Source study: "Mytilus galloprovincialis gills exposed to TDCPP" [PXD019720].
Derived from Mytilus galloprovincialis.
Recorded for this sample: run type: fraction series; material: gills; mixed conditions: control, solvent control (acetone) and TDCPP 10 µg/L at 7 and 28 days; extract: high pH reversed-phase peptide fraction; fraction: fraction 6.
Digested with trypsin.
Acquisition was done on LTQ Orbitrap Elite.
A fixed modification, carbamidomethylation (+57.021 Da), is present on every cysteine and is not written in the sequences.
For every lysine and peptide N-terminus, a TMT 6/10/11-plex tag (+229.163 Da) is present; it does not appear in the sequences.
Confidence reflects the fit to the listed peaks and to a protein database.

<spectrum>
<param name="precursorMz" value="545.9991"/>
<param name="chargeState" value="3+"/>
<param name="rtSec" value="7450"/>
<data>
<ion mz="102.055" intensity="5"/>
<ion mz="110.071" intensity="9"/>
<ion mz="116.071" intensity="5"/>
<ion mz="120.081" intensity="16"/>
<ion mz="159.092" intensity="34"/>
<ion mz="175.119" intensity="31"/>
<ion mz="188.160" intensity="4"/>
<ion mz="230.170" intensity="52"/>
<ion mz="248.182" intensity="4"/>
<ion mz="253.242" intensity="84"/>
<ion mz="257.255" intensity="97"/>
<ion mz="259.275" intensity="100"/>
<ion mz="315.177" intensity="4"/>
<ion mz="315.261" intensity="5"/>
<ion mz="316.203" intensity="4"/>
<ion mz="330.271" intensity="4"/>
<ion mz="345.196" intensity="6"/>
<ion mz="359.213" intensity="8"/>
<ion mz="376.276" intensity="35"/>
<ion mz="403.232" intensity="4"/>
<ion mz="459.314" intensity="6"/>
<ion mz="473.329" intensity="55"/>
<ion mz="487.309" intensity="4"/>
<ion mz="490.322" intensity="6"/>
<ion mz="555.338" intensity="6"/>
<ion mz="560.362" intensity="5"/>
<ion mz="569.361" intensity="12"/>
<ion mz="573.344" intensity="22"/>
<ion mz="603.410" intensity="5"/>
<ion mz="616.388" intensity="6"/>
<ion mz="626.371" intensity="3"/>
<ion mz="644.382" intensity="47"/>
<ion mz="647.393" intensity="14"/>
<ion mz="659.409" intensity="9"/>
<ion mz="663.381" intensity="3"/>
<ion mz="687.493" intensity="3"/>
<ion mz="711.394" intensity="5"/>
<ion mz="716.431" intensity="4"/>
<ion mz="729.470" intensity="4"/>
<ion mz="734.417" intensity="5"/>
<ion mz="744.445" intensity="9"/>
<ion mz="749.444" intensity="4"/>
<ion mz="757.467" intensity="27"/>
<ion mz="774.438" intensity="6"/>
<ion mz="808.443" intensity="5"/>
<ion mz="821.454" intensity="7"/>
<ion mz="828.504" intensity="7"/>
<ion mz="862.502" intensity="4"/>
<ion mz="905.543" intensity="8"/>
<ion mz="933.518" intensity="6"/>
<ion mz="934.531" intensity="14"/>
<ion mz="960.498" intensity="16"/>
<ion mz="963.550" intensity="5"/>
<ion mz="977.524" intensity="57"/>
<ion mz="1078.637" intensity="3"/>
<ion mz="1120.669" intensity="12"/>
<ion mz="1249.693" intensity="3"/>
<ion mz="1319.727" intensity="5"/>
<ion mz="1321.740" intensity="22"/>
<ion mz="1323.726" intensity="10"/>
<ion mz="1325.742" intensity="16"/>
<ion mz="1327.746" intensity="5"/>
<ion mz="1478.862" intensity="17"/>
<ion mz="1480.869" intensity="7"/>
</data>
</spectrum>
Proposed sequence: DKLSAFIVER, probability 90%
Mods: only the fixed ones | Mass error: -0.4 ppm | Share of listed intensity explained: 16% | Cleavages seen: 8 of 9 | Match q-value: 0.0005 | Taxon: Mytilus galloprovincialis | Neutral mass: 1634.975 Da | Stretches of unproven order: V8-E9
Peak identities: Imm-E at 102.055, Imm-F at 120.081, y1 at 175.119, whole tag at 230.170, b1 at 345.196, y3 at 403.232, b5(2+) at 487.309, y5 at 663.381, y6 at 734.417, y7 at 821.454, y8 at 934.531, b6 at 1120.669